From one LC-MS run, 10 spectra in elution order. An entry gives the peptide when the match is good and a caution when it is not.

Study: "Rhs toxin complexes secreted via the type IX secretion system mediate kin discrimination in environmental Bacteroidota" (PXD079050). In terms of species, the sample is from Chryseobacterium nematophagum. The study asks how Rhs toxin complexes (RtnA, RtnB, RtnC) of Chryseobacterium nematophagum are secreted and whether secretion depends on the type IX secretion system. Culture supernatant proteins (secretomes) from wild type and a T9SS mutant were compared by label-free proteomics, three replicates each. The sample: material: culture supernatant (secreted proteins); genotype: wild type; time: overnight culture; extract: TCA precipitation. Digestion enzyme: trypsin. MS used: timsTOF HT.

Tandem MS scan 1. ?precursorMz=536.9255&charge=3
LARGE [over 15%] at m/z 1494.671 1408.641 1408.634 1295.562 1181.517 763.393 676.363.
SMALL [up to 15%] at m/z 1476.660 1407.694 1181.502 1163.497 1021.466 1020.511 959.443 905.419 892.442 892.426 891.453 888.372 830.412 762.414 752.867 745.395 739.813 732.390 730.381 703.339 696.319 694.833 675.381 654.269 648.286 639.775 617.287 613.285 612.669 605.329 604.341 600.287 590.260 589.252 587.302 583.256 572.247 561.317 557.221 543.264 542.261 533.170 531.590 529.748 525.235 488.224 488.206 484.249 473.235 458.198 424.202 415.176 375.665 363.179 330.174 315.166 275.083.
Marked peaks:
605.329 → y5
676.363 → y6
763.393 → y7
892.442 → y8
1021.466 → y9
1181.517 → y10
1295.562 → y11
648.286 → y11²⁺
1408.634 → y12
330.174 → y6-NH3²⁺
745.395 → y7-H2O
1163.497 → y10-H2O
639.775 → y11-NH3²⁺
696.319 → y12-NH3²⁺
739.813 → y13-NH3²⁺
315.166 → internal-SLN
533.170 → internal-NC[+57.0215]EE
Ranked matches:
  ISLNC[+57.0215]EESASNKQ[+0.9840]K [60%]
  ISLNC[+57.0215]EESASN[+0.9840]KQK [30%]
Measured neutral mass: 1607.755 Da

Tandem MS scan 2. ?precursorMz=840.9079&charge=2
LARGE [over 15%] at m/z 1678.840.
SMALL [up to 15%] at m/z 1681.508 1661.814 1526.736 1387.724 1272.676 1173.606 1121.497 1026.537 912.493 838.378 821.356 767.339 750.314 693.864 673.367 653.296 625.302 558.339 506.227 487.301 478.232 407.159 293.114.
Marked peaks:
487.301 → y4
558.339 → y5
673.367 → y6
912.493 → y9
1026.537 → y10
1173.606 → y11
1272.676 → y12
293.114 → b2
750.314 → b6-H2O
821.356 → b7-H2O
Ranked matches:
  YEN[+0.9840]VFNAPADAPSKR via the M+1 peak [70%]
  YENVFN[+0.9840]APADAPSKR via the M+1 peak [10%]
Measured neutral mass: 1679.801 Da (M+1 peak)

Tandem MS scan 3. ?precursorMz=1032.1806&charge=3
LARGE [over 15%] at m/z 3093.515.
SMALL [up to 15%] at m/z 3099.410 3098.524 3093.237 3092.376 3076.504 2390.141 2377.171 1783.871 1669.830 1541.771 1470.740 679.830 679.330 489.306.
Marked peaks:
489.306 → y4
679.330 → b12²⁺
1470.740 → b13
1541.771 → b14
1669.830 → b15
1783.871 → b16
2390.141 → b21
3093.515 → precursor
679.830 → b12²⁺+i
Ranked matches:
  HTHKVDGNPEEILAQNSYNELSQLQTK via the M+1 peak [75%]
  HTHKVDGNPEEILAQNSYNELSQ[+0.9840]LQTK [10%]
Measured neutral mass: 3093.520 Da (M+1 peak)

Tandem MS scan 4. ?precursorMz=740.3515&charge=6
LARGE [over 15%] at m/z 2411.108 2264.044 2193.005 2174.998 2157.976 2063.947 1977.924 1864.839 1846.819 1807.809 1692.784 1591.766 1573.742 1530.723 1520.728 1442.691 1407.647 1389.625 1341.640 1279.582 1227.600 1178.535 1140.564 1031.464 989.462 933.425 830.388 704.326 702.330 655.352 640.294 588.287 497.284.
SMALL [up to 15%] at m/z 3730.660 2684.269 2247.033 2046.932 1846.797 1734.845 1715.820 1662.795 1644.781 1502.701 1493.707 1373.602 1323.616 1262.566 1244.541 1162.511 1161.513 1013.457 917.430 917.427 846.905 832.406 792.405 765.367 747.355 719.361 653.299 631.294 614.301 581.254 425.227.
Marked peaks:
497.284 → y4
655.352 → y6
792.405 → y7
1140.564 → y10
1227.600 → y11
614.301 → y11²⁺
1341.640 → y12
1442.691 → y13
765.367 → y14²⁺
1692.784 → y15
846.905 → y15²⁺
1807.809 → y16
1864.839 → y17
1977.924 → y18
989.462 → y18²⁺
2193.005 → y20
2264.044 → y21
2411.108 → y22
425.227 → b4
588.287 → b5
702.330 → b6
830.388 → b7
917.427 → b8
1031.464 → b9
1178.535 → b10
1279.582 → b11
640.294 → b11²⁺
1407.647 → b12
704.326 → b12²⁺
1520.728 → b13
1591.766 → b14
1662.795 → b15
1323.616 → y12-H2O
1846.819 → y17-H2O
2046.932 → y19-H2O
2174.998 → y20-H2O
2247.033 → y21-NH3
1161.513 → b10-NH3
581.254 → b10-NH3²⁺
1262.566 → b11-NH3
631.294 → b11-H2O²⁺
1389.625 → b12-H2O
1502.701 → b13-H2O
1573.742 → b14-H2O
1644.781 → b15-H2O
1715.820 → b16-H2O
1162.511 → b10-NH3+i
Ranked matches:
  RPNGYNQSNFTQIAAAYEFAQSIGDYSTNSPNHHGTPPQR via the M+1 peak [99%]
Matched intensity: 76% | Measured neutral mass: 4436.065 Da (M+1 peak)

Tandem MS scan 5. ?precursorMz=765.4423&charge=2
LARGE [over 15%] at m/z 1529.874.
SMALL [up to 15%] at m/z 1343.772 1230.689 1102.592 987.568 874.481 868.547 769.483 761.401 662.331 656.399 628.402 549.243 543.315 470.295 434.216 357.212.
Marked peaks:
434.216 → y4
549.243 → y5
662.331 → y6
761.401 → y7
874.481 → y8
987.568 → y9
1102.592 → y10
1230.689 → y11
1343.772 → y12
543.315 → b5
656.399 → b6
769.483 → b7
868.547 → b8
628.402 → a6
1529.874 → precursor
357.212 → internal-IKN[+0.9840]
470.295 → internal-IKN[+0.9840]I
Ranked matches:
  SVIKN[+0.9840]IIVLDMAGR [99%]
Matched intensity: 100% | Measured neutral mass: 1528.870 Da

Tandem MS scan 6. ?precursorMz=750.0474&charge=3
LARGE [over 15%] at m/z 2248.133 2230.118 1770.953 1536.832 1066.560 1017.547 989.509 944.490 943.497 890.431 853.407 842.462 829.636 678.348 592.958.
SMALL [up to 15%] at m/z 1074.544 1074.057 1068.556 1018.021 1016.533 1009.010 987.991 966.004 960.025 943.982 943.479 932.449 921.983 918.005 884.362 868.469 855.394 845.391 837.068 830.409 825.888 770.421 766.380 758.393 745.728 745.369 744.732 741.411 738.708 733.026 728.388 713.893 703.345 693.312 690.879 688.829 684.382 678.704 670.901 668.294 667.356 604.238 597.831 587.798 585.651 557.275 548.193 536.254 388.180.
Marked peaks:
684.382 → y5
1066.560 → y9
597.831 → y10²⁺
690.879 → y12²⁺
1536.832 → y14
842.462 → y15²⁺
1770.953 → y16
1016.533 → y18²⁺
1074.057 → y19²⁺
667.356 → y5-NH3
548.193 → b5-NH3
2248.133 → precursor
Ranked matches:
  TN[+0.9840]FNSFGVSVKPGLDYFLNK [55%]
  TNFN[+0.9840]SFGVSVKPGLDYFLNK [30%]
  TNFNSFGVSVKPGLDYFLNK via the M+1 peak [5%]
Measured neutral mass: 2247.120 Da

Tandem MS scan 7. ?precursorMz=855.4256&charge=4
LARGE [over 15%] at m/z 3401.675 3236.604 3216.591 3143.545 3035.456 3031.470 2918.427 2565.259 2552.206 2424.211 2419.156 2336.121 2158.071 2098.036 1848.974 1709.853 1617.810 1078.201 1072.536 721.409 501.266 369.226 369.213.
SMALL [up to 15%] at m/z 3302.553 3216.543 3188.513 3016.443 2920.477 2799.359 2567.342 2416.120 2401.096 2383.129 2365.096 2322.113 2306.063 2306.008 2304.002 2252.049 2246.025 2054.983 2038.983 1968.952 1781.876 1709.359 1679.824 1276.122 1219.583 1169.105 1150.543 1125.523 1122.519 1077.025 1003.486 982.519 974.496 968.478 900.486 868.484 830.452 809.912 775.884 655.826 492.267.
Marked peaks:
721.409 → y7
868.484 → y8
982.519 → y9
2918.427 → y26
1078.201 → y29³⁺
501.266 → b5
968.478 → b17²⁺
2336.121 → b21
1276.122 → b23²⁺
2799.359 → b25
369.213 → b4-H2O
2419.156 → b22-H2O
1709.853 → precursor²⁺
Ranked matches:
  SVSLNPVNFDKTFSFDHQ[+0.9840]TGITNFTSSVSLK [50%]
  SVSLNPVN[+0.9840]FDKTFSFDHQTGITNFTSSVSLK [25%]
  SVSLNPVNFDKTFSFDHQTGITNFTSSVSLK via the M+1 peak [5%]
Measured neutral mass: 3417.673 Da

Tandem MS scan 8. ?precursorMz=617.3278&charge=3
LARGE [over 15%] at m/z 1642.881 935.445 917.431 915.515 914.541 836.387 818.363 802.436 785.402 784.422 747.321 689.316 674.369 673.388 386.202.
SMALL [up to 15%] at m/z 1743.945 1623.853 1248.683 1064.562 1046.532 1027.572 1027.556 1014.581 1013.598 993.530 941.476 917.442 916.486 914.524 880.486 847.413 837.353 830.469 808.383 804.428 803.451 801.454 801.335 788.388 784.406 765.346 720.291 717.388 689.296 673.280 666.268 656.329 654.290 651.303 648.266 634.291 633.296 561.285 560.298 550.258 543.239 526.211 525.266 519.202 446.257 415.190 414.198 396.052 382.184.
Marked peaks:
446.257 → y4
561.285 → y5
674.369 → y6
802.436 → y7
915.515 → y8
1014.581 → y9
386.202 → b4
689.316 → b7
836.387 → b8
935.445 → b9
784.422 → y7-H2O
785.402 → y7-NH3
818.363 → b8-H2O
917.431 → b9-H2O
808.383 → a8
Ranked matches:
  AVNTSTDFVIQLDN[+0.9840]AIK [95%]
Matched intensity: 47% | Measured neutral mass: 1848.962 Da

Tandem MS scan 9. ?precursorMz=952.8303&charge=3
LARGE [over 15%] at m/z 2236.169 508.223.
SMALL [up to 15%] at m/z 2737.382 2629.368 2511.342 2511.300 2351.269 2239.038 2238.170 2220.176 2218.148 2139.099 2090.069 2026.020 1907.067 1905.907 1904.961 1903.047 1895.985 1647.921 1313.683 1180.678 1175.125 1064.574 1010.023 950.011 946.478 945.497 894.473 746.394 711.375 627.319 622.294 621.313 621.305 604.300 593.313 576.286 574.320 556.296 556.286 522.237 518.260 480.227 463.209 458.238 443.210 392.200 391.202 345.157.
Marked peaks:
574.320 → y5
711.375 → y6
1180.678 → y10
2026.020 → y18
2139.099 → y19
2236.169 → y20
1175.125 → y21²⁺
1313.683 → y23²⁺
345.157 → b3
508.223 → b4
621.305 → b5
2218.148 → y20-H2O
480.227 → a4
593.313 → a5
627.319 → internal-PIEGMV
Ranked matches:
  MVNYIPIEGMVSQ[+0.9840]NVLN[+0.9840]KIHNIEAK [45%]
  MVNYIPIEGMVSQN[+0.9840]VLN[+0.9840]KIHNIEAK [30%]
  MVNYIPIEGMVSQ[+0.9840]N[+0.9840]VLNKIHNIEAK [5%]
Measured neutral mass: 2855.469 Da

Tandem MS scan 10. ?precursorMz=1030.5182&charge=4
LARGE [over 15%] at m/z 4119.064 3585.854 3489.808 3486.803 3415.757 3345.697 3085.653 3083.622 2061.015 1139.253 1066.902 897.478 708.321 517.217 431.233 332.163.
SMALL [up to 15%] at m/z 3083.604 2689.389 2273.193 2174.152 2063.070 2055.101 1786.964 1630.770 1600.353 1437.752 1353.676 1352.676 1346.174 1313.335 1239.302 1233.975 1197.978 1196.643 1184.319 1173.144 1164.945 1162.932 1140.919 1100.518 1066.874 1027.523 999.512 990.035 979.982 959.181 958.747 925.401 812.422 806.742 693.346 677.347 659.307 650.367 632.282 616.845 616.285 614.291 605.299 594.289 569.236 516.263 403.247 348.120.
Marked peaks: nothing assigned
Ranked matches: unassigned
Measured neutral mass: 4118.044 Da